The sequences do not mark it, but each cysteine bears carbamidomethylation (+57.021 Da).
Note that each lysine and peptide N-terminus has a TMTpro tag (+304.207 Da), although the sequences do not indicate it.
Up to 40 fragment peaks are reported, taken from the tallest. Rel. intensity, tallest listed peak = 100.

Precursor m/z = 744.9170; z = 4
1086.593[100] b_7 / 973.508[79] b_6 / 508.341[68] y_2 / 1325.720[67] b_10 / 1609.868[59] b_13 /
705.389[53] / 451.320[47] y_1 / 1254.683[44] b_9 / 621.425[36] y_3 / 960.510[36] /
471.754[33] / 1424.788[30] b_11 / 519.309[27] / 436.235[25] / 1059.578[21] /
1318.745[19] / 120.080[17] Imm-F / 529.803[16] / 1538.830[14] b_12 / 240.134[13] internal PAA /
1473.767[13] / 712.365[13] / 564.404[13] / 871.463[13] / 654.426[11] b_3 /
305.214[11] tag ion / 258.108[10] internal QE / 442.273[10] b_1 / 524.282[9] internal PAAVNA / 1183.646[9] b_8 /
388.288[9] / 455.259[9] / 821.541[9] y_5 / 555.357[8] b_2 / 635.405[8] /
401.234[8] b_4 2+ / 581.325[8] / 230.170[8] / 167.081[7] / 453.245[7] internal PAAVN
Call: HLVM(+15.99)GDIPAAVNAFQEAASLLGK (99%)
Cleavages seen: 16 of 22

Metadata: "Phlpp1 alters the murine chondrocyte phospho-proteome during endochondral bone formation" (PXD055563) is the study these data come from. The sample was taken from Mus musculus. Conditions of this sample: material: chondrocytes; extract: total protein (unenriched); fraction: 05. Digestion enzyme: trypsin. Instrument for these spectra: Orbitrap Fusion Lumos.